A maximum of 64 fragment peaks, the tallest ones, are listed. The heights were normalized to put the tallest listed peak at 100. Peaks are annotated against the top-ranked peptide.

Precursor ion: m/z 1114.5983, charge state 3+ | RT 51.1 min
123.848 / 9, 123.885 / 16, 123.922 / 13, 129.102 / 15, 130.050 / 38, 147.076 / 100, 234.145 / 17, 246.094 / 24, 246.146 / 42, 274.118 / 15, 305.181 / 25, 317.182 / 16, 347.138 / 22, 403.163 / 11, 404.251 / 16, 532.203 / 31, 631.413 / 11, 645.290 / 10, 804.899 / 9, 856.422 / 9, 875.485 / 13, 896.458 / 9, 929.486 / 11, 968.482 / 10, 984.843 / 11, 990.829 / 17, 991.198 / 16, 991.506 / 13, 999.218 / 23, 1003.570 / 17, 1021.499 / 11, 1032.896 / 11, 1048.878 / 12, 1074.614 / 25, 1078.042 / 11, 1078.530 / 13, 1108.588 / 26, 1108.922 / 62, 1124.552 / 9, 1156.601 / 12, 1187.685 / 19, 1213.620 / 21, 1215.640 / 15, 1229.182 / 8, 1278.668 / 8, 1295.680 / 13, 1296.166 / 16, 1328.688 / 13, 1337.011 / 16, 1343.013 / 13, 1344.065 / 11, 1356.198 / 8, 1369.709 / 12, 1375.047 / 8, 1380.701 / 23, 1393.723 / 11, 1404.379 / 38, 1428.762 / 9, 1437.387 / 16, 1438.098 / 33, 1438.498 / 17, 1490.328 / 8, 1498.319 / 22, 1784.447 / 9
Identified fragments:
129.102  y1-H2O
234.145  y2
246.094  b2
305.181  y3
347.138  b3
404.251  y4
631.413  y6
856.422  b16(2+)
875.485  y8
999.218  y28(3+)
1003.570  y9
1021.499  b19(2+)
1032.896  y29(3+)
1074.614  y10
1078.042  b20(2+)
1108.588  precursor-H2O(3+)
1108.922  precursor-NH3(3+)
1187.685  y11
1229.182  y23(2+)
1356.198  b25(2+)
1498.319  y28(2+)
Top candidate: MNTPVLNDNLRAATEALCNLLAKEDKVVASK, fairly high, 90%
Mods: none
Formula: C142H245N41O47S2
Cleavages seen: 13 of 30
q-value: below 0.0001
Source protein: YlbF family regulator (Amuc_1588, B2ULM1)
Protein's organism: Akkermansia muciniphila
Measured neutral mass: 3340.773 Da
Residues whose order the peaks leave open: M1-N2, P4-D8, N9-A16, L17-N19, E24-D25, K26-V27, S30-K31

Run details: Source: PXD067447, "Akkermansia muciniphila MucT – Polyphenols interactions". Species: Akkermansia muciniphila ATCC BAA-835. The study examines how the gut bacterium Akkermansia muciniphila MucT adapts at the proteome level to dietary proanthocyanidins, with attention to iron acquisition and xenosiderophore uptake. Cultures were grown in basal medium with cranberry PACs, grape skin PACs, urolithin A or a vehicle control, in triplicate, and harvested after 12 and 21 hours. Recorded for this sample: strain: MucT (ATCC BAA-835); material: cells; medium: basal medium; treatment: vehicle control; time: 21 h. Enzyme: trypsin. The instrument in this experiment was Orbitrap Exploris 480; ions were fragmented by HCD.